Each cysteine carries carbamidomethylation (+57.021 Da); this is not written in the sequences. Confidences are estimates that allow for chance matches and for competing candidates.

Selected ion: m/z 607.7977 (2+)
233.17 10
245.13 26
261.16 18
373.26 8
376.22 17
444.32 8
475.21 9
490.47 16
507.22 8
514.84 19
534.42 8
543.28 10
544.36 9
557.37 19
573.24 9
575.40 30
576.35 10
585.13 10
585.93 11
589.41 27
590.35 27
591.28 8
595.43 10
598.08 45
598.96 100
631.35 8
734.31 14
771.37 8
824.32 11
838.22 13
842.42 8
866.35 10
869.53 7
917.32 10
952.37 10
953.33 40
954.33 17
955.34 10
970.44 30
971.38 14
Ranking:
  TPVDTQEAKPE [confident, 99%]
Monoisotopic mass: 1213.5826 Da; Cleavages seen: 7 of 10; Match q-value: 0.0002; From protein: Malate dehydrogenase, cytoplasmic (CGI_10018565, K1QKI3); Protein positions: 529-539
Peaks accounted for:
y2	245.13
y3	373.26
y4	444.32
b10²⁺	534.42
y10²⁺	557.37
y5	573.24
precursor-H2O²⁺	598.96
b7	771.37
b8-H2O	824.32
b8	842.42
y8	917.32
b9-H2O	952.37
b9-NH3	953.33
b9-NH3 M+1	954.33
b9	970.44
b9 M+1	971.38

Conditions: The sample analysed here came from Magallana gigas. The sample: material: gill mitochondria; extract: phosphoprotein-enriched mitochondrial proteins. The proteins underwent trypsin digestion. Fragmentation mode: CID. Fragment masses are of low resolution, good to about 0.5 m/z.